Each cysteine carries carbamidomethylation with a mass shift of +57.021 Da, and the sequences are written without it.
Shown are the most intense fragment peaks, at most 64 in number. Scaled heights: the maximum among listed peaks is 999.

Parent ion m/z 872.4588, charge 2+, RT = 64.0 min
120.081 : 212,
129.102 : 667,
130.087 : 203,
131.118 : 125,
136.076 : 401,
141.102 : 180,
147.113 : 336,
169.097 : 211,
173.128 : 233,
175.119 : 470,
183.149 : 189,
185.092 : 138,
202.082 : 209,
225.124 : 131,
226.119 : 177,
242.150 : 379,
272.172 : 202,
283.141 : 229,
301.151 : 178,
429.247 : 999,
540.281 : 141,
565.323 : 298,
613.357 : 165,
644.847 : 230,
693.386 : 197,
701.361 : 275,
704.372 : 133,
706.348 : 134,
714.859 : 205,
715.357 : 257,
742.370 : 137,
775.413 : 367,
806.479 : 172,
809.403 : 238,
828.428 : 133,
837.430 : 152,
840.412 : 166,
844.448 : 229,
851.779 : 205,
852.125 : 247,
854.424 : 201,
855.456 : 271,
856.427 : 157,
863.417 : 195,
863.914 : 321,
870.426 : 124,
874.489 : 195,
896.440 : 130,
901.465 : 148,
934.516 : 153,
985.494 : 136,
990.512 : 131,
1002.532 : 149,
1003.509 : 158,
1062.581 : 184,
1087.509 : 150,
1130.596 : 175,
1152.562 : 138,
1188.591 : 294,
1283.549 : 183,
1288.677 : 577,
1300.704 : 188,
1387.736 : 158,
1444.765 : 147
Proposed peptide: APSTSGLQQVAFQPGQK
Estimated confidence: 99%
Mods: none; Chemical formula: C76H122N22O25; Precursor error: +4.5 ppm; Matched intensity: 34%; Species: Homo sapiens
Explained peaks:
- immonium F, 120.081
- y1-H2O, 129.102
- y1-NH3, 130.087
- a2, 141.102
- y1, 147.113
- b2, 169.097
- QPG internal, 283.141
- y4, 429.247
- y5-NH3, 540.281
- y6, 704.372
- b8, 742.370
- y7, 775.413
- y16-NH3++, 828.428
- b9, 870.426
- y8, 874.489
- y9, 1002.532
- y10, 1130.596
- y12, 1300.704
- y13, 1387.736

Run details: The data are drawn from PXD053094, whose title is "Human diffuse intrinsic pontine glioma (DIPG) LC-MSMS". The sample analysed here came from Homo sapiens. Recorded for this sample: material: anti-Flag immunoprecipitate from whole-cell lysate; extract: Flag affinity pull-down, SDS-PAGE gel bands. The peptides result from digestion with trypsin. Instrument and fragmentation method: Q Exactive HF, HCD.